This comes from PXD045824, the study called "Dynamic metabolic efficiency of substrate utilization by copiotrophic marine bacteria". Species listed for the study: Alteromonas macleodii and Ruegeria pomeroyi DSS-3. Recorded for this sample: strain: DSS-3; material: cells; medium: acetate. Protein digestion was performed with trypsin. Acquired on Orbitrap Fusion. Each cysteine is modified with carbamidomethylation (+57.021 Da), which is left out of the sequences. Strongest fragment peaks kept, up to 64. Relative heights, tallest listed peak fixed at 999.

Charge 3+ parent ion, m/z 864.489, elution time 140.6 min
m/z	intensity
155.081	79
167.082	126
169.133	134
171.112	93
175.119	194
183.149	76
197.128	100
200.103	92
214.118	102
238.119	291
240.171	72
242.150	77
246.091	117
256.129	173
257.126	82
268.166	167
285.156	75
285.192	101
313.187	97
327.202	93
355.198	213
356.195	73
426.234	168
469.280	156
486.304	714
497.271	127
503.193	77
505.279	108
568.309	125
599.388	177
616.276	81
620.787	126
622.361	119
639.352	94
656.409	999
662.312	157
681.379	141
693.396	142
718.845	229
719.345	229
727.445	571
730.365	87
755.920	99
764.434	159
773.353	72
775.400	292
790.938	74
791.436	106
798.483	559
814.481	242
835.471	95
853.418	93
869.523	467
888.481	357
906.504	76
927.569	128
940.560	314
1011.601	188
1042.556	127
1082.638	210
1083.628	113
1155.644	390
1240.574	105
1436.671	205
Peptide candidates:
* AAGIGYEIIPGIPSAVAAAAAAGIPLTR (very high)
PTMs: none; Chemical formula: C118H195N31O34; Calculated mass: 2590.4483 Da; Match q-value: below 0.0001; Residues the ladder does not order: A1-G3, G5-E7, P10-G11, P13-V16, P25-T27
Fragment assignments: int PG (155.081) | int GI (171.112) | y(1) (175.119) | b(3) (200.103) | int AAA (214.118) | int PSA-18 (238.119) | int AGI (242.150) | int PSA (256.129) | int IPG (268.166) | int AAAA (285.156) | a(4) (285.192) | b(4) (313.187) | int GIPS (355.198) | int PSAVA (426.234) | y(4)-17 (469.280) | y(4) (486.304) | int PSAVAA (497.271) | y(5) (599.388) | y(6) (656.409) | b(7) (662.312) | y(7) (727.445) | b(8) (775.400) | y(8) (798.483) | y(9) (869.523) | b(9) (888.481) | y(10) (940.560) | y(11) (1011.601) | b(11) (1042.556) | y(12) (1082.638) | b(12) (1155.644)